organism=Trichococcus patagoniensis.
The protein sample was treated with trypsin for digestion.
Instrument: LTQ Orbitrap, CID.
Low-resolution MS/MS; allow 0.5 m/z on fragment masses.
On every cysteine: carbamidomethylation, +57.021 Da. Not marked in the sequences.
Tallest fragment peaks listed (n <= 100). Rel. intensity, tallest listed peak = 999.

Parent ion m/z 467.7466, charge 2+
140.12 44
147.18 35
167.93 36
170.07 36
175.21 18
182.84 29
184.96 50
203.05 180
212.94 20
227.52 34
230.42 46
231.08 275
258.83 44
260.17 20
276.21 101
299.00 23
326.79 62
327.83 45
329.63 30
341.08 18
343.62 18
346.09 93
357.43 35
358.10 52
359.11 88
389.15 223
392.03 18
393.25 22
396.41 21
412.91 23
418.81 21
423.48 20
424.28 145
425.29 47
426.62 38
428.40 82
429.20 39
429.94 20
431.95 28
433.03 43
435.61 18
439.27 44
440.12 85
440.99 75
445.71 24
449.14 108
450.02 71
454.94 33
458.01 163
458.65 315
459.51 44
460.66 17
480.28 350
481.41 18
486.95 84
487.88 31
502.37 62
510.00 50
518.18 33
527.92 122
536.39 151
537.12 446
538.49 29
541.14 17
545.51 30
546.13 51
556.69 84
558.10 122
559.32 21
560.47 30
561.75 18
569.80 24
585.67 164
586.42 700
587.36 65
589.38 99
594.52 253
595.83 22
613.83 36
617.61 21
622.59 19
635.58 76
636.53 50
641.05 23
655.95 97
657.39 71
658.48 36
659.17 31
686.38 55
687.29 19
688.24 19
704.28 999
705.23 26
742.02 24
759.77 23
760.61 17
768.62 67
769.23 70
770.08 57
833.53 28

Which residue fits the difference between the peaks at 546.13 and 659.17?
Delta = 113.04; match: leucine or isoleucine (L/I) (residue mass 113.08).

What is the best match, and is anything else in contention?
TEDSIITR (near certain, 99%)

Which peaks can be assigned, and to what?
203.05: a2 | 231.08: b2 | 276.21: y2 | 346.09: b3 | 389.15: y3 | 433.03: b4 | 458.65: precursor-H2O^2 | 502.37: y4 | 546.13: b5 | 589.38: y5 | 659.17: b6 | 686.38: y6-H2O | 704.28: y6 | 705.23: y6+i

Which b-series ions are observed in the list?
b2, b3, b4, b5 and b6.

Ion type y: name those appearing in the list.
y2, y3, y4, y5 and y6.

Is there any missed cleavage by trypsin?
There are none.